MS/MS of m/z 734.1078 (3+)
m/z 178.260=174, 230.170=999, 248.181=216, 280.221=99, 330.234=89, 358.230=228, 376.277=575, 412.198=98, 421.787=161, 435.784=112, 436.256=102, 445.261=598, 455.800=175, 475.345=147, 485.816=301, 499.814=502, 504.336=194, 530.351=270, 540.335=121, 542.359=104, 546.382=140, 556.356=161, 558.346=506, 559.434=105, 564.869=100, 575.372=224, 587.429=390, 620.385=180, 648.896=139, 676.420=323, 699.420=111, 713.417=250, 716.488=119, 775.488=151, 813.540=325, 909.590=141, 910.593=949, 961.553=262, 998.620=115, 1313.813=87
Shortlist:
  (+229.16)-K(+229.16)PWQLQGEVTAQK(+229.16) (confidence 0.99)
Modifications: a TMT 6/10/11-plex tag on the N-terminus, a TMT 6/10/11-plex tag on K1 and a TMT 6/10/11-plex tag on K13 | Molecular formula: C92[13C]12H169N22[15N]3O26 | Calculated mass: 2199.2984 Da | Matched intensity: 53% | Bonds covered: 11 of 12 | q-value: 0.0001 | Precursor neutral mass: 2199.302 Da | Residues whose order the peaks leave open: P2-W3
Peak labels: 230.170 tag ion | 376.277 y1+ | 412.198 int. PWQ | 435.784 b3++ | 499.814 b4++ | 504.336 y2+ | 556.356 b5++ | 558.346 y3-NH3+ | 559.434 a1+ | 575.372 y3+ | 587.429 b1+ | 620.385 b6++ | 648.896 b7++ | 676.420 y4+ | 713.417 b8++ | 775.488 y5+ | 961.553 y7+ | 998.620 b4+
Probable co-eluting peptide: (+229.16)-QSLPPGLAVK(+229.16) (2+), giving 445.261 b2+ | 475.345 y2+ | 546.382 y3+ | 716.488 y5+ | 813.540 y6+ | 910.593 y7+

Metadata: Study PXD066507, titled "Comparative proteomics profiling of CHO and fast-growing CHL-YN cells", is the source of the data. Material from Cricetulus griseus was analysed. Conditions of this sample: tmt channels: CHO-K1-IgG cells, CHL-YN-IgG cells, lung tissue (triplicates); fraction: 24. Proteins were digested with trypsin. Note that the data were acquired on Orbitrap Fusion Lumos with HCD fragmentation.